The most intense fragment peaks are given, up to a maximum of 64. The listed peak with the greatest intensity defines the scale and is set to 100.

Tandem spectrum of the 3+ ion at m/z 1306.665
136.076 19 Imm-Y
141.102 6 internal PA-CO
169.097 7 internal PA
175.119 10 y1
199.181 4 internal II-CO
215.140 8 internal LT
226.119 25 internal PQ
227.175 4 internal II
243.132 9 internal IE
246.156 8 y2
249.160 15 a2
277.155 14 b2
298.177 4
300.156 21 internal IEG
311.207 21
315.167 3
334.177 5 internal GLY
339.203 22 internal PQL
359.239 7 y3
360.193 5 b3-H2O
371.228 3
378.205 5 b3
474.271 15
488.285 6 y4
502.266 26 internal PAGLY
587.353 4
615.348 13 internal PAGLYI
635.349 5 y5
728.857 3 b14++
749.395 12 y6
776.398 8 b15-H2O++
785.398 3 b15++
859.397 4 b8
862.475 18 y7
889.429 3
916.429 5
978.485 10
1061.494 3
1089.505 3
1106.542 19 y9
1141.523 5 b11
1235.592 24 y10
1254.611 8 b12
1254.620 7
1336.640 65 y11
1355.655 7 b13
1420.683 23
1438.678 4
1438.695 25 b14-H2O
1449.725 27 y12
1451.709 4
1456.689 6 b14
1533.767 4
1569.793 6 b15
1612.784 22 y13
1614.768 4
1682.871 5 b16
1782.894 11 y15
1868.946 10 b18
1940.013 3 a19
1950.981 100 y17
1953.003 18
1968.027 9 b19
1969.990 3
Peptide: YLTAGESHGPQLTTIIEGVPAGLYITEEDINFELAR [99%]
Explained intensity: 82%; Protein match: Chorismate synthase (aroC, P31104)

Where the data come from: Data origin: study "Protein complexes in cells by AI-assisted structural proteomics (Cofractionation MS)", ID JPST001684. The material is from Bacillus subtilis subsp. subtilis str. 168. Experimental condition: strain: 168. The protease here was trypsin. The peptides were measured on Q Exactive.